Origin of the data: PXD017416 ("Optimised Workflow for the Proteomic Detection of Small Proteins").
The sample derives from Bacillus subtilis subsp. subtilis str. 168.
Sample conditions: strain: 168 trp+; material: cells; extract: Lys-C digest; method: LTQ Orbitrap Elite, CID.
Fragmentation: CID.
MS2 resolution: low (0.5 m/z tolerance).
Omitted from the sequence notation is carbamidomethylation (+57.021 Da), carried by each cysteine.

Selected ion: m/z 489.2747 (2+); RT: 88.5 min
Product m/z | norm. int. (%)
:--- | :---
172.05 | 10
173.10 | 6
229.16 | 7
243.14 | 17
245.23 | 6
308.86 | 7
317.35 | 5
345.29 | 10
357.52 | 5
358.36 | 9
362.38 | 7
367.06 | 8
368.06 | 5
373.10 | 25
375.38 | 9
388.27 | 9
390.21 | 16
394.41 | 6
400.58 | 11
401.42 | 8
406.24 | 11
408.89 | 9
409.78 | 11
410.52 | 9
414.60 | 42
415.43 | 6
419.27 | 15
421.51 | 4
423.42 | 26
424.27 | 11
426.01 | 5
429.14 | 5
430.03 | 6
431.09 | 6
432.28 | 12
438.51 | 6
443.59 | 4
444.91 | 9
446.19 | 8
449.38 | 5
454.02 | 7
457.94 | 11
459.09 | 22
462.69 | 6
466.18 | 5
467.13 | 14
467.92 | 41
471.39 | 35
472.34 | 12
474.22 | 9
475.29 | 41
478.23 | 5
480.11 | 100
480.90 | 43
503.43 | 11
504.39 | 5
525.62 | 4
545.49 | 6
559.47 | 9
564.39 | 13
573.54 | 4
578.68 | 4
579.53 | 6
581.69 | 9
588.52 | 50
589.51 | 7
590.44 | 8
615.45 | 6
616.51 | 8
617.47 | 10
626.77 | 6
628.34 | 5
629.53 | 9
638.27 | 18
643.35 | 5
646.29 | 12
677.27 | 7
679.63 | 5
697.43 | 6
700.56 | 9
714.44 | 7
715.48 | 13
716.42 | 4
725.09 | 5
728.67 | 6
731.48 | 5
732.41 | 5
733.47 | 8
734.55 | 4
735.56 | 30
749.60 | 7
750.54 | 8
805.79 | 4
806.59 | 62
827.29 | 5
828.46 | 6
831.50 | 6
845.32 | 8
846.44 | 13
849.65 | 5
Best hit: [Carbamyl]-QAFISAGLK [fairly high, 90%]
Theoretical neutral mass: 976.5342 Da
Mass error: +0.7 ppm
Intensity explained: 33%
Bond coverage: 7 of 8
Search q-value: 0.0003
Peak annotations:
317.35: y(3)
388.27: y(4)
475.29: y(5)
588.52: y(6)
735.56: y(7)
806.59: y(8)
172.05: b(1)
243.14: b(2)
390.21: b(3)
503.43: b(4)
590.44: b(5)
831.50: b(8)
643.35: b(6)-H2O
700.56: b(7)-H2O
362.38: a(3)
480.11: prec-H2O(2+)
504.39: b(4) iso1
589.51: y(6) iso1